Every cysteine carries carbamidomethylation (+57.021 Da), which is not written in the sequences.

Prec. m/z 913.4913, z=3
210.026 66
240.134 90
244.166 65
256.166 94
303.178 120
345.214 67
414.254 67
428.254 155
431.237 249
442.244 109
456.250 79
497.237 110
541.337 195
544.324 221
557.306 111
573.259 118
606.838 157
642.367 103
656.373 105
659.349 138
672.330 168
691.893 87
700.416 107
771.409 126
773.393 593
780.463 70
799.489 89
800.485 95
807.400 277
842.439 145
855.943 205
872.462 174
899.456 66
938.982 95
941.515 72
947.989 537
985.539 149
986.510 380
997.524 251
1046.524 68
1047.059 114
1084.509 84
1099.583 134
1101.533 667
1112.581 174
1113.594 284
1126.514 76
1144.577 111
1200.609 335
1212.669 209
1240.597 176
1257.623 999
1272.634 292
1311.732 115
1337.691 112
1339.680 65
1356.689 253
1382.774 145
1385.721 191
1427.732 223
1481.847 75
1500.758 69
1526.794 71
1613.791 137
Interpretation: IKEVAPAAGFEVVAVGVDNVNDIQQR - 99%
Chemical formula: C120H196N34O39
Theoretical neutral mass: 2737.4399 Da
Share of listed intensity explained: 59%
Bond coverage: 16 of 25
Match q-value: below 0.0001
Observed mass: 2737.452 Da
Labelled peaks: 240.134: int(APA); 256.166: int(VGV); 303.178: y2; 428.254: int(KEVA); 431.237: y3; 541.337: b5; 544.324: y4; 557.306: b11 2+; 606.838: b12 2+; 656.373: b13 2+; 659.349: y5; 691.893: b14 2+; 773.393: y6; 780.463: b8; 872.462: y7; 986.510: y8; 1084.509: y9-NH3; 1101.533: y9; 1113.594: b11; 1200.609: y10; 1212.669: b12; 1240.597: y11-NH3; 1257.623: y11; 1311.732: b13; 1339.680: y12-NH3; 1356.689: y12; 1382.774: b14; 1427.732: y13; 1481.847: b15; 1526.794: y14

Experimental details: Protease: trypsin. MS instrument: Q Exactive.